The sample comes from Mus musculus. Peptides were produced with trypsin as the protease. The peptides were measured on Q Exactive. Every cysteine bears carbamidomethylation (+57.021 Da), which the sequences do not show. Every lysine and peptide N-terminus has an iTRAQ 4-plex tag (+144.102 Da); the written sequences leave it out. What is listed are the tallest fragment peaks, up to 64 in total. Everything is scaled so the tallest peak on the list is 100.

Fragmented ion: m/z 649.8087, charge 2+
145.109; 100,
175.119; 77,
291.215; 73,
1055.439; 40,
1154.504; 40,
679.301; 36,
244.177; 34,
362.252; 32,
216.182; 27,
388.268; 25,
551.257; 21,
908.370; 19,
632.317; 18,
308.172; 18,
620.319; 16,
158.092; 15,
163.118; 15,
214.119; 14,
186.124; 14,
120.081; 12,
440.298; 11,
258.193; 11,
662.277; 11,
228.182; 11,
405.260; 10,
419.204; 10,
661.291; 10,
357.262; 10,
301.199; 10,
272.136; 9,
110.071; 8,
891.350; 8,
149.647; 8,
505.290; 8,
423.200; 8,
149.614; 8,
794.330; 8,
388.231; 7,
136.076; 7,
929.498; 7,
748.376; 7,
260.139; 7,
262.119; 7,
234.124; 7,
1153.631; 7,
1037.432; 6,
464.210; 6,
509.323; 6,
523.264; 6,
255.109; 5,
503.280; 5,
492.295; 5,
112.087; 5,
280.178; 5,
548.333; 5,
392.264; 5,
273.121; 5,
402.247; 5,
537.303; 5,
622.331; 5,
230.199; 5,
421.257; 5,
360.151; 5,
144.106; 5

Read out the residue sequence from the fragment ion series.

Precursor m/z 649.8087, charge 2+, neutral mass 1297.603 Da.

Stepping through the y ions from the C-terminus, beginning from water plus a proton (19.018):
y1 175.119: +156.101 = R
y? 464.210: +289.091 = a gap that could be C(+57.02) + E
y? 679.301: +215.091 = a gap that could be N + T, or Q + S
y? 794.330: +115.029 = D
y? 908.370: +114.040 = N
y? 1055.439: +147.069 = F
What remains between the final y ion and the whole peptide (MH+)? 243.17 = V with the terminal +144.10

b series, N-terminal residue first, counted from a proton (1.007):
b1 244.177: +243.170 = V with the terminal +144.10
b3 505.290: +261.113 = a gap that could be F + N
b4 620.319: +115.029 = D
b5 748.376: +128.057 = Q

Joining the ladders at b 748.376 and y 464.210: 87.03 = S

From these steps alone: VFNDQS[289.091 Da]R.

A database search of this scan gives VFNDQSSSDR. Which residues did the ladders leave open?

Gap 289.091 -> SSD (289.091)
Total: 1297.602 Da calculated, 1297.603 Da from the precursor.

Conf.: almost certain, 99%
Ion assignments: y1 = 175.12, y4 = 464.21, y6 = 679.30, y7 = 794.33, y8 = 908.37, y9 = 1055.44, b1 = 244.18, b3 = 505.29, b4 = 620.32, b5 = 748.38, y1-NH3 = 158.09, y2-H2O = 272.14, y2-NH3 = 273.12, y3-NH3 = 360.15, y6-H2O = 661.29, y6-NH3 = 662.28, y8-NH3 = 891.35, y9-H2O = 1037.43, a1 = 216.18, imm R-NH3 = 112.09, imm F = 120.08, cleaved tag = 145.11